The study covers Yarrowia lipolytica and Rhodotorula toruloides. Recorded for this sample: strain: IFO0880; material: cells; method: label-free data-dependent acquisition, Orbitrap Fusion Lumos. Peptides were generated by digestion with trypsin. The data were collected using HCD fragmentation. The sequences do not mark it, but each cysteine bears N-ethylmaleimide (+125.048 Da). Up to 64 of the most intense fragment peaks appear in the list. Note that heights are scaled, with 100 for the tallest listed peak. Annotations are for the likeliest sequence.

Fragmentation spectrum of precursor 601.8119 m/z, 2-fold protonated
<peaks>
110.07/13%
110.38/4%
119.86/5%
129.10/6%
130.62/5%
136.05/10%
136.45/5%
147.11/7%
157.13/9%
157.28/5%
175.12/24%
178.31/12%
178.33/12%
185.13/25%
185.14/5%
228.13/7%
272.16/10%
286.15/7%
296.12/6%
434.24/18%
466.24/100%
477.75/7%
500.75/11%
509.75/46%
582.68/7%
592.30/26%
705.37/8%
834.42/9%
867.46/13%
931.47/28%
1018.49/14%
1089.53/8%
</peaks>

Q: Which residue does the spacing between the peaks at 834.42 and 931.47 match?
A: Taking the difference yields 97.05, in agreement with proline (P), residue mass 97.05.

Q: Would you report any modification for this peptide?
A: Yes. To be listed: oxidation on M7.

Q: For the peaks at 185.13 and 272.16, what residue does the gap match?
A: The two peaks differ by 87.03; this matches serine (S), residue mass 87.03.

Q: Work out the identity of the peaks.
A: a2 157.13, y1 175.12, b2 185.13, b3 272.16, y8-CH4SO++ 434.24, y8++ 466.24, y9-CH4SO++ 477.75, y9-H2O++ 500.75, y9++ 509.75, y6 705.37, y7 834.42, y8-CH4SO 867.46, y8 931.47, y9 1018.49, y10 1089.53

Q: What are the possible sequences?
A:
1) IASPEAM[+15.9949]QAIR, 99%

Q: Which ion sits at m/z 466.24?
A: At m/z 466.24: y8++, corresponding to the last 8 residues (PEAMQAIR), charge 2+.

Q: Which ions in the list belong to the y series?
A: y1, y6, y7, y8, y9 and y10.

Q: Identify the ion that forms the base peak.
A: The identity of the m/z 466.24 peak is y8++: the last 8 residues (PEAMQAIR), charge 2+.

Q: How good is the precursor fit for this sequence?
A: Theory gives m/z 601.8135; the error is then -2.7 ppm.